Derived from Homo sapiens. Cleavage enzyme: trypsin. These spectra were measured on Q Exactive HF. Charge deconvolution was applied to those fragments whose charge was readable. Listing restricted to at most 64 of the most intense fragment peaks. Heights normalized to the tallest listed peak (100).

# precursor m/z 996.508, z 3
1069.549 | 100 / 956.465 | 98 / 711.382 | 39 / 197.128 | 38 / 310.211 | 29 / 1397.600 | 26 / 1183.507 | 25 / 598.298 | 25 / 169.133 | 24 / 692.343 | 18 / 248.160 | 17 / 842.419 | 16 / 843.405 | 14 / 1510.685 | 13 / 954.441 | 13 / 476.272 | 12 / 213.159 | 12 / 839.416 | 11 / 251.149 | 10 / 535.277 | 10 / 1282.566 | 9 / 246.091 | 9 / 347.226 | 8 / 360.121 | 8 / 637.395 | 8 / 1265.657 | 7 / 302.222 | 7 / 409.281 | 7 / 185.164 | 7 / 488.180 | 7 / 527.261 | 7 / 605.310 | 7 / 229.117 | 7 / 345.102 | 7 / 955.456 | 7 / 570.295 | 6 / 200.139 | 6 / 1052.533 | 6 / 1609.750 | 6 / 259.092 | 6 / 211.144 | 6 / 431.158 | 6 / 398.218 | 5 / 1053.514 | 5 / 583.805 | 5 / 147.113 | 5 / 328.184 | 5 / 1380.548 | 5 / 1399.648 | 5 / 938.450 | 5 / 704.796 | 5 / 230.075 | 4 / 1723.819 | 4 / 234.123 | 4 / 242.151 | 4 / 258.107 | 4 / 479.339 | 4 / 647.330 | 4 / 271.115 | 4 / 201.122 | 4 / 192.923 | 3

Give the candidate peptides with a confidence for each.
1) LHFEALMNIPVLVLDVNDDFSEEVTK, 99%

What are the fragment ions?
147.113 [y1]; 248.160 [y2]; 347.226 [y3]; 476.272 [y4]; 605.310 [y5]; 692.343 [y6]; 839.416 [y7]; 954.441 [y8]; 1183.507 [y10]; 1282.566 [y11]; 1397.600 [y12]; 1510.685 [y13]; 1609.750 [y14]; 251.149 [b2]; 398.218 [b3]; 527.261 [b4]; 598.298 [b5]; 711.382 [b6]; 842.419 [b7]; 956.465 [b8]; 1069.549 [b9]; 535.277 [b9^2]; 583.805 [b10^2]; 1265.657 [b11]; 938.450 [b8-18]; 1052.533 [b9-17]; 169.133 [internal PV-28]; 185.164 [internal VL-28]; 197.128 [internal PV]; 201.122 [internal VT]; 211.144 [internal IP]; 213.159 [internal VL]; 229.117 [internal LD]; 230.075 [internal ND]; 246.091 [internal MN]; 259.092 [internal EE]; 310.211 [internal IPV]; 328.184 [internal VLD]; 345.102 [internal NDD]; 409.281 [internal PVLV]; 637.395 [internal PVLVLD]

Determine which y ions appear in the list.
y1, y2, y3, y4, y5, y6, y7, y8, y10, y11, y12, y13 and y14.

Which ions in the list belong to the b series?
b2, b3, b4, b5, b6, b7, b8, b9, b10 and b11.